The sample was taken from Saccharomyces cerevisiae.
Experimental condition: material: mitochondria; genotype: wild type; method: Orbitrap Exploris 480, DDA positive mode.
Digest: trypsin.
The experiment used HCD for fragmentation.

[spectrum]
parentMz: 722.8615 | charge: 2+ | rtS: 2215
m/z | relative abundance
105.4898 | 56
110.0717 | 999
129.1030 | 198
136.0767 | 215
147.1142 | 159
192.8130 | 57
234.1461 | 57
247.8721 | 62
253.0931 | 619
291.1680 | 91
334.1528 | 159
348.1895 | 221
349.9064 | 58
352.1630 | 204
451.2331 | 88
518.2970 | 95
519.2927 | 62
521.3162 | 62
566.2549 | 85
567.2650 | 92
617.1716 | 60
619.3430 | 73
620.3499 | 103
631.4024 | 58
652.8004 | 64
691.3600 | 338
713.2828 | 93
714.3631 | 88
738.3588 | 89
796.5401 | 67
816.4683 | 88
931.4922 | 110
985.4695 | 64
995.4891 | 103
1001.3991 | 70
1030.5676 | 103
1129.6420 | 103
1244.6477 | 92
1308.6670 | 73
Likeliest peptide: HDVVDM[+15.9949]ITGIGGSK
Reliability: confident, 99%
Mods: oxidation on M6 | Theoretical neutral mass: 1443.7028 Da | Explained intensity: 56% | Backbone bonds with an ion: 10 of 13 | Protein: Glycine dehydrogenase (decarboxylating), mitochondrial (GCV2, P49095) | Protein positions: 802-815 | Taxon: Saccharomyces cerevisiae | Measured neutral mass: 1443.708 Da | Residues whose order the peaks leave open: H1-D2, M6-I7, G9-I10
Peak labels: [(110.0717, "imm. H"), (253.0931, "b2"), (348.1895, "y4"), (352.1630, "b3"), (129.1030, "y1-H2O"), (147.1142, "y1"), (334.1528, "b3-H2O"), (518.2970, "y6"), (291.1680, "y3"), (451.2331, "b4"), (566.2549, "b5"), (619.3430, "y7"), (234.1461, "y2")]